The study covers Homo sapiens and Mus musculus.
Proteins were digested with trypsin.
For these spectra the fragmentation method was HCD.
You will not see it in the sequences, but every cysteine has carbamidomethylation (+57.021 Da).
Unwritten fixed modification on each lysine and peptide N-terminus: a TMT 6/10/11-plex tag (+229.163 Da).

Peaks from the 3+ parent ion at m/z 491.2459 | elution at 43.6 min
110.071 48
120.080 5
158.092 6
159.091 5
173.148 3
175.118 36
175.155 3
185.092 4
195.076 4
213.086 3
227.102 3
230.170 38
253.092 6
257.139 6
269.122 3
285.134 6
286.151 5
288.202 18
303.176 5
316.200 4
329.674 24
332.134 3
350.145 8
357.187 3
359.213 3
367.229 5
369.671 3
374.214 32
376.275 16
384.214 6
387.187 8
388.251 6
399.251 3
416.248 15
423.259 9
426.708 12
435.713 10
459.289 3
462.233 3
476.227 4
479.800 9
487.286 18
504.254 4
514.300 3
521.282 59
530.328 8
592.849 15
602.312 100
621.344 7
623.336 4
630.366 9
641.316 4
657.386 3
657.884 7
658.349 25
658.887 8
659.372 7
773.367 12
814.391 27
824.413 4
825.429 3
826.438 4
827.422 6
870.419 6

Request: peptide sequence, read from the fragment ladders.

The neutral mass calculated from the precursor m/z 491.2459 and charge 3+ is 1470.716 Da.

Start at 19.018 (water plus a proton) and follow the y series from the C-terminus:
y1 175.118: +156.100 = R
y2 303.176: +128.058 = Q
y3 374.214: +71.038 = A
y4 521.282: +147.068 = F
y6 773.367: +252.085 = a gap consistent with D + H
y7 870.419: +97.052 = P
Subtracting the last y ion from MH+: 601.30 = perhaps W + W, after taking off the terminal +229.16

With a proton (1.007) as the starting point, the b ladder from the N-terminus reads:
b1 416.248: +415.241 = W with the terminal +229.16
b2 487.286: +71.038 = A
b3 602.312: +115.026 = D
b5 814.391: +212.079 = a gap consistent with D + P

From b 814.391, y 773.367 and the neutral mass: 115.03 = D
From b 814.391, y 521.282 and the neutral mass: 137.06 = H

With a calculated mass of 1470.721 Da, WADPDHFAQR is the matched peptide.

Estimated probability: 0.99
Interpreted peaks: 602.312 [b3], 521.282 [y4], 110.071 [H immonium], 230.170 [whole tag], 175.118 [y1], 374.214 [y3], 814.391 [b5], 329.674 [y5(2+)], 487.286 [b2], 416.248 [b1], 773.367 [y6], 426.708 [y7-18(2+)], 435.713 [y7(2+)], 350.145 [int(PDH)], 387.187 [y6(2+)], 253.092 [int(DH)], 285.134 [int(HF)], 388.251 [a1], 158.092 [y1-17], 870.419 [y7], 257.139 [int(HF-28)], 120.080 [F immonium], 159.091 [W immonium], 286.151 [y2-17], 303.176 [y2], 185.092 [int(DP-28)], 504.254 [y4-17], 476.227 [b6(2+)], 641.316 [y5-17], 459.289 [a2], 213.086 [int(DP)], 357.187 [y3-17]